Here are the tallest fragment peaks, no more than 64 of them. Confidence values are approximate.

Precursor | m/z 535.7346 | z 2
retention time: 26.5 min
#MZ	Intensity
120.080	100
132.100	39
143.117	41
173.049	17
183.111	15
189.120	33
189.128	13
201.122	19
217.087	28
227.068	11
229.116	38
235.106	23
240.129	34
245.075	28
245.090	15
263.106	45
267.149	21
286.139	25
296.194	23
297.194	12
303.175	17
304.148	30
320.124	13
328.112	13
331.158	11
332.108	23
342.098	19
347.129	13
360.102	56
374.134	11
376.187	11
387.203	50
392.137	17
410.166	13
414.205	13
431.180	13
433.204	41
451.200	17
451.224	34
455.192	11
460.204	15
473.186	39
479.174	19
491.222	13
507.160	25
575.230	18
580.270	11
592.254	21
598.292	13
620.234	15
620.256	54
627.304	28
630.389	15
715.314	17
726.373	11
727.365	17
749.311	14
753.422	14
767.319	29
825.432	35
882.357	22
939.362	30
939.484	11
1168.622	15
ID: LDEDFFDGL, probability 0.99
Modified residues: none; Formula: C49H67N9O18; Theoretical neutral mass: 1069.4604 Da; Bond coverage: 6 of 8; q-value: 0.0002; Precursor neutral mass: 1069.455 Da; Residues whose order the peaks leave open: L1-D2, E3-D4
Annotated peaks:
* 120.080 = F immonium
* 132.100 = y(1)
* 189.120 = y(2)
* 201.122 = a(2)
* 229.116 = b(2)
* 286.139 = y(3)-H2O
* 304.148 = y(3)
* 320.124 = int FDG
* 360.102 = int DED
* 374.134 = int EDF-H2O
* 392.137 = int EDF
* 410.166 = int DFF
* 433.204 = y(4)-H2O
* 451.224 = y(4)
* 473.186 = b(4)
* 507.160 = int DEDF
* 580.270 = y(5)-H2O
* 592.254 = a(5)
* 598.292 = y(5)
* 620.256 = b(5)
* 749.311 = b(6)-H2O
* 767.319 = b(6)
* 882.357 = b(7)
* 939.362 = b(8)

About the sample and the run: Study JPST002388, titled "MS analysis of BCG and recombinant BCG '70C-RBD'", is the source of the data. The sample: organism: Mycobacterium bovis BCG; medium: Sauton medium; extract: SDS-PAGE gel band, in-gel trypsin digest. The digestion used trypsin. Which instrument? TripleTOF 5600.